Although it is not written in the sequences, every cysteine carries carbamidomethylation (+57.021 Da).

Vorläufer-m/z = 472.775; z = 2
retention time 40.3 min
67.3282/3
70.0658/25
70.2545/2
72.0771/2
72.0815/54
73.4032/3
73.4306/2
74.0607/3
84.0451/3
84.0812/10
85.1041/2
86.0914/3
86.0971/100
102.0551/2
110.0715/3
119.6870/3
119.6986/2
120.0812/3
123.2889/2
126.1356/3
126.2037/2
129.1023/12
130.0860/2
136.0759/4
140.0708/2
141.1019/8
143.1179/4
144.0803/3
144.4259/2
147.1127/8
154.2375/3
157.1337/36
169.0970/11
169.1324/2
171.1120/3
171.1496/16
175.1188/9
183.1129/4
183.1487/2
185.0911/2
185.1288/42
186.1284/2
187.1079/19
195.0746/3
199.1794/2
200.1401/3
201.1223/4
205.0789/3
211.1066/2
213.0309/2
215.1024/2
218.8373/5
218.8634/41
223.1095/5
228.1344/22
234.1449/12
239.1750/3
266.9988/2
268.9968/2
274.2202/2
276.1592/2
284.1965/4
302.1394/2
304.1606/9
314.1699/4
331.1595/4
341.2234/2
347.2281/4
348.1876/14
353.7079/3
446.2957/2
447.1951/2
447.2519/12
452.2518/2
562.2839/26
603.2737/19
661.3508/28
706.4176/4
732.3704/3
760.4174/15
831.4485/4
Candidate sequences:
1. LAVVDVNSK, 99%
Mods: none; Chemical formula: C41H73N11O14; Calculated monoisotopic mass: 943.5338 Da; Cleavages seen: 8 of 8; Precursor neutral mass: 943.535 Da; Order not fixed by the main ion series: none
Assignments: 147.11 -> y1 +K, 234.14 -> y2 +S, 348.19 -> y3 +N, 447.25 -> y4 +V, 562.28 -> y5 +D, 661.35 -> y6 +V, 760.42 -> y7 +V, 831.45 -> y8 +A, 185.13 -> b2 +LA, 284.20 -> b3 +V, 129.10 -> y1-H2O, 130.09 -> y1-NH3, 331.16 -> y3-NH3, 157.13 -> a2, 143.12 -> int. AV-CO, 171.11 -> int. AV, 187.11 -> int. VD-CO, 215.10 -> int. VD, 314.17 -> int. VVD, 72.08 -> imm. V, 84.08 -> imm. K-NH3, 86.10 -> imm. L/I

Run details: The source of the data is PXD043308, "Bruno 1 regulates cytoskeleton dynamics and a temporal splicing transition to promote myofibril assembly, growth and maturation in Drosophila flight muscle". The sample comes from Drosophila melanogaster. Dissected flight muscle (30 flies per sample) processed with iST kit (trypsin); peptides separated on 25 cm C18 nanoLC column, 100 min gradient; Q Exactive HF, data-dependent top-10 acquisition, label-free. Sample details: material: flight muscle. The protein sample was treated with trypsin for digestion. Acquired on Q Exactive HF with HCD.